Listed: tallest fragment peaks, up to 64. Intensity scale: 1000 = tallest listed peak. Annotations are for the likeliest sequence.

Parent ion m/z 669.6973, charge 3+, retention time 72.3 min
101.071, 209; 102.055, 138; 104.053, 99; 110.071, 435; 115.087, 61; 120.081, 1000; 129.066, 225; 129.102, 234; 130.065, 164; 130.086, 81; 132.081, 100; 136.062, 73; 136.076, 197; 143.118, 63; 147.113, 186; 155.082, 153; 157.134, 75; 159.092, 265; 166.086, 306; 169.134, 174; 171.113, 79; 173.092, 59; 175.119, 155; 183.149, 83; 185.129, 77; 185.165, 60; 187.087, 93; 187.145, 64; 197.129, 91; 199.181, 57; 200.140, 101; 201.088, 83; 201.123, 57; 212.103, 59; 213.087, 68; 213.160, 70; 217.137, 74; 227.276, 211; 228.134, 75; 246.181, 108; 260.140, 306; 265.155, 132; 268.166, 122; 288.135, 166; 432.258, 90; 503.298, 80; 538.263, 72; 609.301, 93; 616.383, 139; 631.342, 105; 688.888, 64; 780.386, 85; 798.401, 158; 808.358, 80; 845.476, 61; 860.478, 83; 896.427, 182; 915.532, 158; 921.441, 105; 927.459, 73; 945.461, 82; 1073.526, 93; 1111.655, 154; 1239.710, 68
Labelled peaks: 102.055 = imm E | 110.071 = imm H | 129.102 = y1-H2O | 130.086 = y1-NH3 | 147.113 = y1 | 159.092 = imm W | 246.181 = y2 | 260.140 = a2 | 268.166 = internal APV | 288.135 = b2 | 432.258 = y3 | 503.298 = y4 | 616.383 = y5 | 688.888 = y13^2+ | 860.478 = y16^2+ | 896.427 = b8 | 915.532 = y8 | 1111.655 = y10 | 1239.710 = y12
Peptide call: TWETIHGAPVGELLAWVK - 0.99
Formula: C95H143N23O25; Matched intensity: 35%; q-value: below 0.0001; Neutral mass: 2006.070 Da; Residues the ladder does not order: T1-W2, E3-I5, G7-A8, P9-V10, G11-L13

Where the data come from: Enzyme used for proteolysis: trypsin. Ion dissociation was performed by HCD.